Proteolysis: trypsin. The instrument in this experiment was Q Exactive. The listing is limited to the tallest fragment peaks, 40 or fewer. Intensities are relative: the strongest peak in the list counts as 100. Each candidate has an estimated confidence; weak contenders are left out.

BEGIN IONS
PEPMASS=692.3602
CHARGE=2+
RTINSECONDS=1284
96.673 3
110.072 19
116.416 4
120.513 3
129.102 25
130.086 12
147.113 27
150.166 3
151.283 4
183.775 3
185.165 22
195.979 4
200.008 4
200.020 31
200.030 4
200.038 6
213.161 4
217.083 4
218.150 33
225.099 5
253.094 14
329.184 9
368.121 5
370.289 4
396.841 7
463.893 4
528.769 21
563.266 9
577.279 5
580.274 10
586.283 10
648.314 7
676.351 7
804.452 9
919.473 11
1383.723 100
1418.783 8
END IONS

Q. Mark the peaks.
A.
- y1, 147.11
- y2, 218.15
- y5, 563.27
- y6, 676.35
- y7, 804.45
- y8, 919.47
- y9++, 528.77
- y10++, 586.28
- b2, 213.16
- b5, 580.27
- y1-H2O, 129.10
- y1-NH3, 130.09
- y3-H2O, 329.18
- y10-H2O++, 577.28
- a2, 185.17
- internal TD, 217.08
- internal DH-CO, 225.10
- internal DH, 253.09
- internal DHD, 368.12
- immonium H, 110.07

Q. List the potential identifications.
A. LVDHDKITDEAK (0.99)

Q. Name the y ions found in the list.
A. y1, y2, y5, y6, y7, y8, y9 and y10.

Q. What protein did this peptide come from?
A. ATP-dependent protease ATPase subunit HslU (hslU, A0A0B7GV17, Treponema phagedenis), residues 275 to 286.

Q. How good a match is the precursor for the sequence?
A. theoretical_mz=692.3594; error=+1.2 ppm.

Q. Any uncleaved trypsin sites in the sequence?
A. The missed-cleavage count is 1, with no cut after K6.